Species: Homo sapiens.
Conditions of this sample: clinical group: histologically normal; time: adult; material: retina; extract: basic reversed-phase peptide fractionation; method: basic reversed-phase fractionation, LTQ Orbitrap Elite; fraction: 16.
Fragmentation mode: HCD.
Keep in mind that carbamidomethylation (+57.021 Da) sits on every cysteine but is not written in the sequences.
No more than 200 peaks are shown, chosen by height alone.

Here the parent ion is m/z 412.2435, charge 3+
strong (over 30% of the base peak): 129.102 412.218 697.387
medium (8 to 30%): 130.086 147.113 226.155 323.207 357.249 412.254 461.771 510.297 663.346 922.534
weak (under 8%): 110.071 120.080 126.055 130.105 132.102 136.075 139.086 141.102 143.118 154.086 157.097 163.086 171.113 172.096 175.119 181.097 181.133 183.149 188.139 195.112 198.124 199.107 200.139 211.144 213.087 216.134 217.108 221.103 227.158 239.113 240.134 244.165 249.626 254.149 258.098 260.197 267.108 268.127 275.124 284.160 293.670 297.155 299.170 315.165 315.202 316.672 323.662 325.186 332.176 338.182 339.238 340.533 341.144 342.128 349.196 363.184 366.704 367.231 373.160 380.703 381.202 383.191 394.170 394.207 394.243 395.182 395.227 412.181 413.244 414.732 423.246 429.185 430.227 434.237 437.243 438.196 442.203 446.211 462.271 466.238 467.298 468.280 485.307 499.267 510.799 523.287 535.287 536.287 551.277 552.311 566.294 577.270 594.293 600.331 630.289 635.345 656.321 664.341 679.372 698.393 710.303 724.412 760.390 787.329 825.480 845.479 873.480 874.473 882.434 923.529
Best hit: SKPPKPDQPLK, near certain
Share of listed intensity explained: 56%; Cleavages seen: 9 of 10; Protein: Eukaryotic translation initiation factor 4B (EIF4B, P23588); Protein's organism: Homo sapiens
Ions assigned:
147.113: y1
260.197: y2
357.249: y3
485.307: y4
600.331: y5
697.387: y6
349.196: y6++
825.480: y7
922.534: y8
461.771: y8++
510.297: y9++
340.533: y9+++
216.134: b2
157.097: b3++
129.102: y1-H2O
130.086: y1-NH3
339.238: y3-H2O
467.298: y4-H2O
468.280: y4-NH3
679.372: y6-H2O
198.124: b2-H2O
199.107: b2-NH3
366.704: b7-H2O++
188.139: a2
323.207: internal KPP
341.144: internal PDQ
438.196: internal PDQP
535.287: internal PPKPD
566.294: internal PKPDQ
663.346: internal PPKPDQ
130.105: y1-H2O iso1
462.271: y8++ iso1
510.799: y9++ iso1
536.287: internal PPKPD iso1
698.393: y6 iso1